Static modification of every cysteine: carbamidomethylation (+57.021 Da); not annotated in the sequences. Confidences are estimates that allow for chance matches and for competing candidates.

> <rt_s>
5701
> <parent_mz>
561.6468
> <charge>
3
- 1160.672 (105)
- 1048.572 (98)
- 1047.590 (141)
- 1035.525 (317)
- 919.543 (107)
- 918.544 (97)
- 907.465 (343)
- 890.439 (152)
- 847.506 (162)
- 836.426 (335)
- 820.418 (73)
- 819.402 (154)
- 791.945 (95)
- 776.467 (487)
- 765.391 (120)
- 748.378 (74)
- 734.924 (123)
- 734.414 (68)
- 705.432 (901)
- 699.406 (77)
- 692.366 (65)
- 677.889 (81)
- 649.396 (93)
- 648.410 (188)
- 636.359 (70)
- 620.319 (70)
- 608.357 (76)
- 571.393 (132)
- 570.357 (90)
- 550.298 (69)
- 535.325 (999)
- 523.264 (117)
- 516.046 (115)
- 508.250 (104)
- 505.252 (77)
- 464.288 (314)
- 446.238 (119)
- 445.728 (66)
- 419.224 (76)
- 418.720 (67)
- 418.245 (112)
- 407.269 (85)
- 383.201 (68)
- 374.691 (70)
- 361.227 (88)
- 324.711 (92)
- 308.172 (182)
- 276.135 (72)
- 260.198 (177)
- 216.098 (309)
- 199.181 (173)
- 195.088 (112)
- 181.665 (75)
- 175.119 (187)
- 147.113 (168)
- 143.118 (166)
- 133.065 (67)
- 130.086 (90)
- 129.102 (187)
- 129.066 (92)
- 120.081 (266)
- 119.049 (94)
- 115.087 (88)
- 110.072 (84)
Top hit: TNIGHLEAAAGIAGFIK (secure)
Mods: none
Calculated mass: 1681.9152 Da
Intensity explained: 74%
Cleavages seen: 14 of 16
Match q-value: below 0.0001
From protein: Phenolphthiocerol/phthiocerol polyketide synthase subunit B (ppsB, P9WQE5)
Position in protein: 373-389
Measured neutral mass: 1681.919 Da
Order taken from the database: T1-N2, G4-H5
Labelled peaks: 110.072 -> immonium H, 120.081 -> immonium F, 129.066 -> AG internal, 129.102 -> y1-H2O, 130.086 -> y1-NH3, 147.113 -> y1, 195.088 -> GH internal, 216.098 -> b2, 260.198 -> y2, 276.135 -> AGF internal, 308.172 -> IGH internal, 324.711 -> y6++, 374.691 -> b7-NH3++, 383.201 -> b7++, 407.269 -> y3, 418.720 -> b8++, 445.728 -> b9-NH3++, 464.288 -> y4, 505.252 -> b5-H2O, 523.264 -> b5, 535.325 -> y5, 648.410 -> y6, 677.889 -> y14++, 705.432 -> y7, 734.414 -> y15++, 765.391 -> b7, 776.467 -> y8, 819.402 -> b8-NH3, 836.426 -> b8, 847.506 -> y9, 890.439 -> b9-NH3, 907.465 -> b9, 918.544 -> y10, 919.543 -> y10 isotope, 1035.525 -> b11, 1047.590 -> y11, 1160.672 -> y12

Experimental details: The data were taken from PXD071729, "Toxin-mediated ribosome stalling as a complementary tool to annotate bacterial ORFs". This one is from Mycobacterium tuberculosis H37Rv. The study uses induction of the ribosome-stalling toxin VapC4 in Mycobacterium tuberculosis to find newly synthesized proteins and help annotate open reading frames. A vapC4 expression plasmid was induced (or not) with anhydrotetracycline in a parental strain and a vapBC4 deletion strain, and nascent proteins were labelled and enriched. Enzymatic digestion was performed using trypsin. Instrument | Orbitrap Eclipse.